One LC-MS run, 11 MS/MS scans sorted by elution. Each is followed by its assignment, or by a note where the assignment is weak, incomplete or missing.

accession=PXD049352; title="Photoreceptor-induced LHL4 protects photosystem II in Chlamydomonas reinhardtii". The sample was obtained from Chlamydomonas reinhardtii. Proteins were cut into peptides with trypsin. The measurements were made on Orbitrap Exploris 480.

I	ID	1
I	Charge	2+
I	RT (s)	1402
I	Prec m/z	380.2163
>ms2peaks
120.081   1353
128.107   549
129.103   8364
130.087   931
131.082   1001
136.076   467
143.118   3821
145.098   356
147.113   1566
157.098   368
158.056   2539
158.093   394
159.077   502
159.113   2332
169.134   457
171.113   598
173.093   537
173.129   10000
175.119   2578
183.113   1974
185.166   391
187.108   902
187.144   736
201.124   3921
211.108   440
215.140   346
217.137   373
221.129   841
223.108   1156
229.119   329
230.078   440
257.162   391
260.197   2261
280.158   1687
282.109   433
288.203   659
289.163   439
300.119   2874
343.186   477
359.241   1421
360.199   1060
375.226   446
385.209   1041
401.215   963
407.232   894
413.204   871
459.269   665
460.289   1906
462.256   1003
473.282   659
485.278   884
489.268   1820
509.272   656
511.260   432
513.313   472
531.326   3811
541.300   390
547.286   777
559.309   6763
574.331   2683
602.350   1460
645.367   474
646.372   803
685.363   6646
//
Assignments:
y1-H2O 129.103
y1-NH3 130.087
y1 147.113
a2 173.129
b2-H2O 183.113
b2 201.124
y2 260.197
y5++ 280.158
PSD-H2O internal 282.109
PSD internal 300.119
y3 375.226
b4 385.209
PSDL internal 413.204
y4 462.256
y5-H2O 541.300
y5 559.309
Top candidate: TVPSDLK
Match probability: 75%
Also possible: -

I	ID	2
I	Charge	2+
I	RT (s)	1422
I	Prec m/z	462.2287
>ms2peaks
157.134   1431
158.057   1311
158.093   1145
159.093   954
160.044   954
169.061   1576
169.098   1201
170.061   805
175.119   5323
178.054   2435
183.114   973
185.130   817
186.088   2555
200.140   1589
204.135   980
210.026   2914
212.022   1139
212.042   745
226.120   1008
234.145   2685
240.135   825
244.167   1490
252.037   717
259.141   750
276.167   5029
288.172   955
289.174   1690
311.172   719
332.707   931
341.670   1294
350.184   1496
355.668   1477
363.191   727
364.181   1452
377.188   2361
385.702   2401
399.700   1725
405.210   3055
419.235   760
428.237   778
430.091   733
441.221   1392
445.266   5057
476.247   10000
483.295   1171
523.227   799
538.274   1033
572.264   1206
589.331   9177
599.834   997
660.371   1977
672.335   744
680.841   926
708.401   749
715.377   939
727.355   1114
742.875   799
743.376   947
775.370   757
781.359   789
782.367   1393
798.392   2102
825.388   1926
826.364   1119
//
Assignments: none
Top candidate: unassigned

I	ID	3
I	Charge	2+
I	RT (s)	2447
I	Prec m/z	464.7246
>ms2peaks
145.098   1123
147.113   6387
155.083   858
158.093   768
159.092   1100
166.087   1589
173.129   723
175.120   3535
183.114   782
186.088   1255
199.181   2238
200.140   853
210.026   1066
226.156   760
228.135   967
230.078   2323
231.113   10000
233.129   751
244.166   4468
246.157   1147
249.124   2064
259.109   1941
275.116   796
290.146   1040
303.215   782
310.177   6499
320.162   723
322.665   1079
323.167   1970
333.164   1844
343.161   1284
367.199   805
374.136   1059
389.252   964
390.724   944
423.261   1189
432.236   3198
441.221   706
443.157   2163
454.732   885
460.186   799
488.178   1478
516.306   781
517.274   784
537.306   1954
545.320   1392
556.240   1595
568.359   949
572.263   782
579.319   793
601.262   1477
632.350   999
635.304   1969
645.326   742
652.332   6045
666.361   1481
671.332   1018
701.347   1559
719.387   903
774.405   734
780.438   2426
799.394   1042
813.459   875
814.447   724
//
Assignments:
y1 147.113
a2 249.124
b2-H2O 259.109
y2 310.177
DNI internal 343.161
b3-H2O 374.136
y3 423.261
b4-H2O 488.178
y4 537.306
b5-H2O 601.262
y5-NH3 635.304
y5 652.332
y6 799.394
Top candidate: EFDNIYK
Match probability: 98%
Also possible: -
Theoretical neutral mass: 927.4338 Da; Bonds covered: 6 of 6

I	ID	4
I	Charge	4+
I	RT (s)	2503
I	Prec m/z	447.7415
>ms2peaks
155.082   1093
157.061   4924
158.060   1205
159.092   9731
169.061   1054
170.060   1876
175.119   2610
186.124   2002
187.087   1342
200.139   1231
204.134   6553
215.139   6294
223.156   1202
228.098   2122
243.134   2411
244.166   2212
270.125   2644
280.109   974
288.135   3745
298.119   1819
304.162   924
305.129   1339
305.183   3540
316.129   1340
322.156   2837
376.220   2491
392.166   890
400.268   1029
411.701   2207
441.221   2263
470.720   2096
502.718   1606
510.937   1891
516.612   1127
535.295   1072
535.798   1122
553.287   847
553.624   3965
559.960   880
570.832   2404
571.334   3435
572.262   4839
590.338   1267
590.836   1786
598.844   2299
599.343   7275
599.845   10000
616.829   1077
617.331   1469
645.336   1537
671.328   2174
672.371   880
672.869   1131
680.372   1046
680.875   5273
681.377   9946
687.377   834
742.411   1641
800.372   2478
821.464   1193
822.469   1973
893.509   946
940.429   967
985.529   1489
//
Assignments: none
Top candidate: unassigned

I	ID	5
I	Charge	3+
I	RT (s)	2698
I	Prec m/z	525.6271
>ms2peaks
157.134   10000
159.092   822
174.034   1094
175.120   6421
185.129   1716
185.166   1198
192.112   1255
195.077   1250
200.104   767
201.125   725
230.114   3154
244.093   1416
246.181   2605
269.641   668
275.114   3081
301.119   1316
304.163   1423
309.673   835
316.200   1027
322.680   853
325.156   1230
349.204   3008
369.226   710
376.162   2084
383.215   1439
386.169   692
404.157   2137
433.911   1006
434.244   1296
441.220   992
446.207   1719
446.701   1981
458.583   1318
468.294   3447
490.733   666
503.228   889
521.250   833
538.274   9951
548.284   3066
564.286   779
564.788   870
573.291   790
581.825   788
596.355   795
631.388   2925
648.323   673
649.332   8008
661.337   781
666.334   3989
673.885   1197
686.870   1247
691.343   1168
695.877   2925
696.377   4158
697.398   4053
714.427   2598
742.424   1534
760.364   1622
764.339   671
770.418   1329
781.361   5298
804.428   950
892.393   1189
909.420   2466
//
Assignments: none
Top candidate: unassigned

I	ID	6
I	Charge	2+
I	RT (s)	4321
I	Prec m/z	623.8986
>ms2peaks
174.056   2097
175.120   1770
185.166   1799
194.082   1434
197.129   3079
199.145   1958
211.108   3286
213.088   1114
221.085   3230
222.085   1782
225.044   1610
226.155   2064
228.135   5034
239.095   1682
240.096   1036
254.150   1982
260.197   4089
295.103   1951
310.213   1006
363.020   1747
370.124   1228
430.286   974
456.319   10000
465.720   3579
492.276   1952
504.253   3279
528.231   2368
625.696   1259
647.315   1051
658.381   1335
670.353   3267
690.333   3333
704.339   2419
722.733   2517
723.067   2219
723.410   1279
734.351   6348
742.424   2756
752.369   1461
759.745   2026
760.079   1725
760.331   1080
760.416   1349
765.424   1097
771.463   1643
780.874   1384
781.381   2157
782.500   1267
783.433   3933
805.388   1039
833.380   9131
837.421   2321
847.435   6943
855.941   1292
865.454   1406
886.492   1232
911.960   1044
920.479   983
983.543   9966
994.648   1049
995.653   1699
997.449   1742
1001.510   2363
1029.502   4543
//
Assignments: none
Top candidate: unassigned

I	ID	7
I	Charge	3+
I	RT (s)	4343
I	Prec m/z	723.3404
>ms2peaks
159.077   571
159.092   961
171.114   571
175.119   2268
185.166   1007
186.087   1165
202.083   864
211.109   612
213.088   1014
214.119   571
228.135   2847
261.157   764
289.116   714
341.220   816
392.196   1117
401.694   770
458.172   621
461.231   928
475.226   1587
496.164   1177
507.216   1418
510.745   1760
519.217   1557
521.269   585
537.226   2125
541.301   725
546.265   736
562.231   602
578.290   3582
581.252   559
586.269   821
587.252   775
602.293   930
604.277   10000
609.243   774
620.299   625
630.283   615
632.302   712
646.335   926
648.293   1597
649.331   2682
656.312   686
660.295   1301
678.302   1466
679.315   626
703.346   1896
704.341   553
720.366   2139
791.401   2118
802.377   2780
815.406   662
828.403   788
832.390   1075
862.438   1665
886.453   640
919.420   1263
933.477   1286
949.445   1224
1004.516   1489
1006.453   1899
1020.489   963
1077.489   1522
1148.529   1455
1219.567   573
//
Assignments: none
Top candidate: no peptide assigned

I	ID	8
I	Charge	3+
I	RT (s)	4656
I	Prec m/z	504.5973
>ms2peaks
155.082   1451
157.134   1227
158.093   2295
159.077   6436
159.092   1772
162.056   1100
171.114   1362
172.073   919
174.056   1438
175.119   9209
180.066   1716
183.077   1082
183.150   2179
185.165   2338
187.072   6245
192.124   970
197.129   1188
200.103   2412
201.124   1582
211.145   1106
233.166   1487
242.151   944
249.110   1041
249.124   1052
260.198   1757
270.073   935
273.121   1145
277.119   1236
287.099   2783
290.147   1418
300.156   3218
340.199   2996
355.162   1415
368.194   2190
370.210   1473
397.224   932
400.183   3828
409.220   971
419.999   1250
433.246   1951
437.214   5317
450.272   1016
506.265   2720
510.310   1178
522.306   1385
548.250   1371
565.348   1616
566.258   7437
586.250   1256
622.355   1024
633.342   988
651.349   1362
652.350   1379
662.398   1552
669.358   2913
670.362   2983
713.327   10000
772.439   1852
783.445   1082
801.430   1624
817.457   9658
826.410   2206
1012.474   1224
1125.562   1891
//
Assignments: none
Top candidate: unknown

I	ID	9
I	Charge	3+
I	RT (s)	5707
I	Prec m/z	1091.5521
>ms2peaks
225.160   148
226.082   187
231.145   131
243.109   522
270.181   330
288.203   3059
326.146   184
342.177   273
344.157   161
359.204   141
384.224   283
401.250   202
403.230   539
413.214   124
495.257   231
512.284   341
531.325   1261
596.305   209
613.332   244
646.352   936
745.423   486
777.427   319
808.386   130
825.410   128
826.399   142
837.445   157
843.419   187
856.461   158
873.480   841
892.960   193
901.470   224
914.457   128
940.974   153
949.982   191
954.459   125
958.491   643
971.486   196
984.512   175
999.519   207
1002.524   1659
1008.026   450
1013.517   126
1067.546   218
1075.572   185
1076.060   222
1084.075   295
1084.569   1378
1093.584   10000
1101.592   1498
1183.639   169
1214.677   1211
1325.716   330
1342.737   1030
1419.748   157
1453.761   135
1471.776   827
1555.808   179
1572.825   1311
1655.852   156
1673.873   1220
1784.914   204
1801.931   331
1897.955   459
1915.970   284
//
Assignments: none
Top candidate: unknown

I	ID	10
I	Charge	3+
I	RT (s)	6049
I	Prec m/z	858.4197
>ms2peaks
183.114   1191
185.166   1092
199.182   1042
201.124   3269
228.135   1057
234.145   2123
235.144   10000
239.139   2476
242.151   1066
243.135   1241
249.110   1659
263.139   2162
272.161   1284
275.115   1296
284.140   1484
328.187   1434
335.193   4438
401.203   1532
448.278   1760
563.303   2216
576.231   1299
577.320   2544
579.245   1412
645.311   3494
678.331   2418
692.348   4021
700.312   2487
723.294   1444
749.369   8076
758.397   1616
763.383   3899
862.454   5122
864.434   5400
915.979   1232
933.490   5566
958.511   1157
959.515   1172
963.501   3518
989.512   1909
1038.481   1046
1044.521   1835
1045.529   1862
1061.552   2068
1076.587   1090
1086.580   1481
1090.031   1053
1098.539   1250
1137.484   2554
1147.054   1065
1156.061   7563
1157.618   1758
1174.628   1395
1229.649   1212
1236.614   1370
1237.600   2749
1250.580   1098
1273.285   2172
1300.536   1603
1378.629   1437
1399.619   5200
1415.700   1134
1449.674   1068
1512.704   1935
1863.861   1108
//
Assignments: none
Top candidate: no confident match

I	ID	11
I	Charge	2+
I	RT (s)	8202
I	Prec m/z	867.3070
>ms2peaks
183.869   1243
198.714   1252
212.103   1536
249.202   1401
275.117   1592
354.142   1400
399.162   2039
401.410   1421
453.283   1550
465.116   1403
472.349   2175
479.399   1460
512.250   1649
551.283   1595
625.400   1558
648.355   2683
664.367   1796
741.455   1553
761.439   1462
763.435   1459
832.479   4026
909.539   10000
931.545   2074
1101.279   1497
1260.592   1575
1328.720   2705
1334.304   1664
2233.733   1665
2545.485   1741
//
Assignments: none
Top candidate: none found